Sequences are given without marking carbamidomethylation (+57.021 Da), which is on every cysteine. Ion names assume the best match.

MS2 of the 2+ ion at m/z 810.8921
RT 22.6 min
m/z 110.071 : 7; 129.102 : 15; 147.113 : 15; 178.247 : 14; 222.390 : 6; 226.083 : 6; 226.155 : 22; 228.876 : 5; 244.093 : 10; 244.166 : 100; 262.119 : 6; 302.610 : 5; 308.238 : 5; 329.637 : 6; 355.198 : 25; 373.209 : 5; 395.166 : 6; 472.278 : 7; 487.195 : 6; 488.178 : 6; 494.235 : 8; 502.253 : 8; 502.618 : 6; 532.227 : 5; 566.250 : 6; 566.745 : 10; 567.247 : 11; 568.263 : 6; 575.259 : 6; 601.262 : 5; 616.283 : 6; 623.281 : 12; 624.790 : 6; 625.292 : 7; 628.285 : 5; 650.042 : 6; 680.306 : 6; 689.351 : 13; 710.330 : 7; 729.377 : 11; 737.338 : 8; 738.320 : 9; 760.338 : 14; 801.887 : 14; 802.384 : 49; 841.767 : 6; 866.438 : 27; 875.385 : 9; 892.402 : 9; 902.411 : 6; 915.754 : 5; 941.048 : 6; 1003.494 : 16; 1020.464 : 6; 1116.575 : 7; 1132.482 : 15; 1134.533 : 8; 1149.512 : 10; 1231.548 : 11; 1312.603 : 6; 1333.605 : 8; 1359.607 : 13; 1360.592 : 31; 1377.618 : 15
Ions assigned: H immonium = 110.071, y1-H2O = 129.102, y1 = 147.113, b2-H2O = 226.083, y2-H2O = 226.155, b2 = 244.093, y2 = 244.166, internal FN = 262.119, y3-H2O = 355.198, y3 = 373.209, internal HQE = 395.166, y4 = 472.278, b4-H2O = 487.195, b4-NH3 = 488.178, internal HQEV = 494.235, y8++ = 502.253, internal HHQE = 532.227, b9-H2O++ = 566.250, b9-NH3++ = 566.745, b9-NH3++ M+1 = 567.247, b9++ = 575.259, b5-NH3 = 601.262, b10-NH3++ = 616.283, b10++ = 624.790, b10++ M+1 = 625.292, b11-H2O++ = 680.306, y11++ = 689.351, y6 = 729.377, b6-H2O = 737.338, b6-NH3 = 738.320, p-H2O++ = 801.887, p-NH3++ = 802.384, y7 = 866.438, b7-NH3 = 875.385, b7 = 892.402, y8 = 1003.494, b8 = 1020.464, y9 = 1116.575, b9-NH3 = 1132.482, b9 = 1149.512, b10-NH3 = 1231.548, b11-H2O = 1359.607, b11-NH3 = 1360.592, b11 = 1377.618
Candidates, best first:
#1 QDFNLHHQEVEPK 99%
Elemental formula: C71H105N21O23 | Calculated monoisotopic mass: 1619.7692 Da | Precursor mass error: +0.3 ppm | Intensity explained: 81% | Bond coverage: 10 of 12 | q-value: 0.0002 | Observed mass: 1619.770 Da | Order taken from the database: Q1-D2, F3-N4

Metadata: Derived from Prevotella intermedia ATCC 25611 = DSM 20706. The digestion used trypsin. Recorded on Orbitrap Fusion Lumos.